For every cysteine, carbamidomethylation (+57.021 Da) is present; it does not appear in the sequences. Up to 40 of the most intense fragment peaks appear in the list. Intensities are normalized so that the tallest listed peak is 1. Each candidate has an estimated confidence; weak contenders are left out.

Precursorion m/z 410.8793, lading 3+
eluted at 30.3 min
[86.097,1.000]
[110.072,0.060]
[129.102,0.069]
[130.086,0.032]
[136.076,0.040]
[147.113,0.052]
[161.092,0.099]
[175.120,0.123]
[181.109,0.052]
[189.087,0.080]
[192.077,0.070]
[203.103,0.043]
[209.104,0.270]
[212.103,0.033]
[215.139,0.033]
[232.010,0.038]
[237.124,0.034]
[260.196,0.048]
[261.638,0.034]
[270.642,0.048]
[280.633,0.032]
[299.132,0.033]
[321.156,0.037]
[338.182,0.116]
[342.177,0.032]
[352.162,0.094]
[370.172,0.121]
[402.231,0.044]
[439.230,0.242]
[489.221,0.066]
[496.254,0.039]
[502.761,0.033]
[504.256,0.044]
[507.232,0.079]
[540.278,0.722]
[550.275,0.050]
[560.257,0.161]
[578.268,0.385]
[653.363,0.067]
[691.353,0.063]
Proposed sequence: AHPGGSAITTYR [99%]
Mods: none
Chemical formula: C53H83N17O17
Calculated monoisotopic mass: 1229.6153 Da
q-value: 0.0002
Order not fixed by the main ion series: A1-H2, P3-S6
Fragment assignments:
mz,ion
86.097,Imm-L/I
110.072,Imm-H
136.076,Imm-Y
175.120,y1
181.109,a2
203.103,internal TT
209.104,b2
212.103,internal PGG
215.139,internal IT
261.638,y4-H2O++
270.642,y4++
280.633,b7-H2O++
321.156,y2-NH3
338.182,y2
370.172,internal PGGSA
439.230,y3
489.221,b6-H2O
502.761,y10-H2O++
507.232,b6
540.278,y4
550.275,a7
560.257,b7-H2O
578.268,b7
653.363,y5
691.353,b8

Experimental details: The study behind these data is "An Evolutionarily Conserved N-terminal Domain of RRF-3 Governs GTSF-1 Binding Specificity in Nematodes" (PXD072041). The study's record names Caenorhabditis briggsae and Pristionchus pacificus. The sample: material: whole animals (gravid adults); genotype: wild type; treatment: IgG control (rabbit IgG); time: adult; extract: immunoprecipitation. Enzymatic digestion was performed using trypsin. Note that the data were acquired on Q Exactive Plus with HCD fragmentation.